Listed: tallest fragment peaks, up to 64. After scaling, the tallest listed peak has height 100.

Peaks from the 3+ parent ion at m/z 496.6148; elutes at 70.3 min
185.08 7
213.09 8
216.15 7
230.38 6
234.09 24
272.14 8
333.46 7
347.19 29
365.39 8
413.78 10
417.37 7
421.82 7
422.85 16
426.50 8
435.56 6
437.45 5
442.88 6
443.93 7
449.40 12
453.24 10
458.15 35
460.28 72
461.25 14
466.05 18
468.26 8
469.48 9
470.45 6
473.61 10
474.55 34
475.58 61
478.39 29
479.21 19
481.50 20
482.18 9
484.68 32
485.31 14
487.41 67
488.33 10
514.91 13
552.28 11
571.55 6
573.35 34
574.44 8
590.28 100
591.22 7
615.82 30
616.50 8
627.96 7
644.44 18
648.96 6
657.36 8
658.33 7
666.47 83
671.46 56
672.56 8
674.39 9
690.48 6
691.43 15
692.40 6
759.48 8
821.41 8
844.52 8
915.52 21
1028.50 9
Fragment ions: 234.09: y2 +SK | 347.19: y3 +L | 460.28: y4 +I | 573.35: y5 +L | 644.44: y6 +A | 759.48: y7 +D | 552.28: y10++ +VED | 615.82: y11++ +K | 666.47: y12++ +T | 485.31: b4 | 365.39: b6++ +ED | 844.52: b7 +D | 422.85: b7++ | 915.52: b8 +A | 458.15: b8++ | 1028.50: b9 +L | 514.91: b9++ | 627.96: b11++ +IL | 671.46: b12++ +S | 216.15: y2-H2O | 657.36: y12-H2O++ | 468.26: b4-NH3 | 413.78: b7-H2O++ | 449.40: b8-H2O++ | 461.25: y4 13C | 574.44: y5 13C
First choice: [+57.0215]-VTKVEDDALILSK
Confidence: good
Alternatives: n/a
Modified residues: carbamidomethylation on the N-terminus
Formula: C65H114N16O23
Calculated mass: 1486.8243 Da
Mass error: -1.1 ppm
Intensity explained: 48%
Backbone bonds with an ion: 11 of 12
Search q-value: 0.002
Organism: Bacillus subtilis

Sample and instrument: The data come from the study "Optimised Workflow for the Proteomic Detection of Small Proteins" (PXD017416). Origin (species): Bacillus subtilis subsp. subtilis str. 168. The sample: strain: 168 trp+; material: cells; extract: Lys-C digest; method: LTQ Orbitrap Elite, CID. How were the ions fragmented? By CID. Fragments were measured at unit resolution, so match them within 0.5 m/z.